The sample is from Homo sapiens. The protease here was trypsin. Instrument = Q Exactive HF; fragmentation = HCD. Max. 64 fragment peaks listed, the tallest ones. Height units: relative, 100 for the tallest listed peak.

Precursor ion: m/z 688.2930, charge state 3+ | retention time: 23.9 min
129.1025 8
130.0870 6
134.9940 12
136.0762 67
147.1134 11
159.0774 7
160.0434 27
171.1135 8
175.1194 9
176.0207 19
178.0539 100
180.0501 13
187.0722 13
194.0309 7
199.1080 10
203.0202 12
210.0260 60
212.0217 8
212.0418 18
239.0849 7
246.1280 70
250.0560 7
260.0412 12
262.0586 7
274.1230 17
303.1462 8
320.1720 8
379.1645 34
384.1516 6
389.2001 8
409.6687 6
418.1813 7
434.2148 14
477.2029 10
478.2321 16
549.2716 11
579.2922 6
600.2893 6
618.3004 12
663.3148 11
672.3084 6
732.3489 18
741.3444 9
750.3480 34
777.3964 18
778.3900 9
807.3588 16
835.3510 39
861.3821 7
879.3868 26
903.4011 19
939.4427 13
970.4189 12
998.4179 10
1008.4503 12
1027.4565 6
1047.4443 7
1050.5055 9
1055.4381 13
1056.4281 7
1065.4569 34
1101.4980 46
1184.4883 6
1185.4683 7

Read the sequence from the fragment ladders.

The 3+ precursor at m/z 688.2930 corresponds to a neutral mass of 2061.857 Da.

The y series goes from the C-terminus, and its starting value is water plus a proton (19.018):
y1 147.1134: +128.0956 = K
y? 379.1645: +232.0511 = a gap (residues unknown)
y? 478.2321: +99.0676 = V
y? 549.2716: +71.0395 = A
y? 663.3148: +114.0432 = N
y? 750.3480: +87.0332 = S
y? 879.3868: +129.0388 = E
y? 1065.4569: +186.0701 = a gap that could be W, or A + D, or E + G
Intact peptide (MH+) less the final y ion: 997.41 = a gap (residues unknown)

The b series is read from the N-terminus and starts from a proton (1.007):
b2 320.1720: +319.1647 = a gap that could be R + Y
b3 434.2148: +114.0428 = N
b5 618.3004: +184.0856 = a gap that could be P + S
b6 732.3489: +114.0485 = N
b7 835.3510: +103.0021 = C
b8 998.4179: +163.0669 = Y
b9 1055.4381: +57.0202 = G
b10 1184.4883: +129.0502 = E

Sequence with mass gaps: [319.1647]N[184.0856]NCYGEESNAV[232.0511]K.

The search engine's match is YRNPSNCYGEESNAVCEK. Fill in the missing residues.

Gap 319.1647 -> YR (319.164)
Gap 184.0856 -> PS (184.085)
Gap 232.0511 -> CE (232.052)
The peptide's calculated mass is 2061.852 Da.

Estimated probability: 0.99
Peak assignments: y1-H2O 129.10; y1-NH3 130.09; immonium Y 136.08; y1 147.11; internal AVC 274.12; b2-NH3 303.15; b2 320.17; y3 379.16; b7-NH3++ 409.67; b7++ 418.18; b3 434.21; y4 478.23; y5 549.27; b5-H2O 600.29; b5 618.30; y6 663.31; b6 732.35; y7 750.35; a7 807.36; b7 835.35; y8-H2O 861.38; y8 879.39; a8 970.42; b8 998.42; y10-H2O 1047.44; b9 1055.44; y10 1065.46; b10 1184.49